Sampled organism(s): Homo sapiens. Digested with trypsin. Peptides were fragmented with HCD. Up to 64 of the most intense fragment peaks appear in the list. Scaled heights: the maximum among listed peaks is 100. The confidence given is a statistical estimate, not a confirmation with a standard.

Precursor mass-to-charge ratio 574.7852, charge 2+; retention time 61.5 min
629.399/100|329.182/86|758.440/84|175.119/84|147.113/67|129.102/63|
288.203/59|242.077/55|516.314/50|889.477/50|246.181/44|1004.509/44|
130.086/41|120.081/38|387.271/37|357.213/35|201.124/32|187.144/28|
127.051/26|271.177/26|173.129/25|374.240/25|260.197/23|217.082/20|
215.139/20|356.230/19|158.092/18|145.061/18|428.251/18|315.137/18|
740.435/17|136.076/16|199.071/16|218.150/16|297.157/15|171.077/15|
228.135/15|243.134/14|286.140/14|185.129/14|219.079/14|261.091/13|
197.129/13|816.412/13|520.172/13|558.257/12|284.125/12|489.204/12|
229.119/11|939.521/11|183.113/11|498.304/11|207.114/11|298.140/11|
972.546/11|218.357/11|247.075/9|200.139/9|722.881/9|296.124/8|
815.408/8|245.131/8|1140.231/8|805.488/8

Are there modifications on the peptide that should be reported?
Yes (carbamylation on the N-terminus).

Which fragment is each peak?
y1 +R at 175.119, y2 +L at 288.203, y3 +V at 387.271, y4 +E at 516.314, y5 +L at 629.399, y6 +E at 758.440, y7 +M at 889.477, y8 +D at 1004.509, b1 +[Carbamyl]-T at 145.061, b4 +DME at 520.172, y1-NH3 at 158.092, y2-NH3 at 271.177, y4-H2O at 498.304, y6-H2O at 740.435, b2-H2O at 242.077, internal DMEL at 489.204

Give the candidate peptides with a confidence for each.
1) [Carbamyl]-TDMELEVLR, probability 99%